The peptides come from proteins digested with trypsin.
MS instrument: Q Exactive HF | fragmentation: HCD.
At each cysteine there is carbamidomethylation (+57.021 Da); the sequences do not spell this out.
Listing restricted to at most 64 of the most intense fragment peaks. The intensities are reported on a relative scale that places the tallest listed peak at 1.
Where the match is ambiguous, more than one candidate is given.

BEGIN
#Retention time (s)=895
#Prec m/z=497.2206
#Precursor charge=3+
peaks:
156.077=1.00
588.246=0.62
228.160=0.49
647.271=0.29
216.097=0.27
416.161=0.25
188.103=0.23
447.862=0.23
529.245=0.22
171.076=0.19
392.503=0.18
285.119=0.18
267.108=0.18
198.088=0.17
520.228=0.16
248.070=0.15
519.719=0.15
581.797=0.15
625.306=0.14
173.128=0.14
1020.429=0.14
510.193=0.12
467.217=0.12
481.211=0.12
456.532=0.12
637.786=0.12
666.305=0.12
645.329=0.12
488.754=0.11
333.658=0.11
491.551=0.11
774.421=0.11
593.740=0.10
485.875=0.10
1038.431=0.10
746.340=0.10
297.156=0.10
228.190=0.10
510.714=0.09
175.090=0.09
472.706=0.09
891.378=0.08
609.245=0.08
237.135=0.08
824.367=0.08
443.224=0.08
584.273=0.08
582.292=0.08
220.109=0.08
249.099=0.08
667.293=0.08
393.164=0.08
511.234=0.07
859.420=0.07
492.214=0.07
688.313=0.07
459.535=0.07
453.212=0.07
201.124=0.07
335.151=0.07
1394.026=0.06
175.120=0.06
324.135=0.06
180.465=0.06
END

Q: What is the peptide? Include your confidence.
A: NTVHDQEHIMEH - high, 99%

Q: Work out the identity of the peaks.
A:
156.08 → y1
588.25 → y9²⁺
216.10 → b2
416.16 → y3
188.10 → a2
529.25 → y4
392.50 → y9³⁺
285.12 → y2
267.11 → y2-H2O
198.09 → b2-H2O
519.72 → y8²⁺
173.13 → internal TV-CO
1020.43 → y8-H2O
510.19 → internal HDQE
481.21 → b8²⁺
637.79 → y10²⁺
666.31 → y5
333.66 → y5²⁺
491.55 → p-NH3³⁺
1038.43 → y8
297.16 → b3-H2O
510.71 → y8-H2O²⁺
472.71 → b8-NH3²⁺
237.14 → internal VH
824.37 → b7
511.23 → y4-H2O
688.31 → y11²⁺
453.21 → internal TVHD
201.12 → internal TV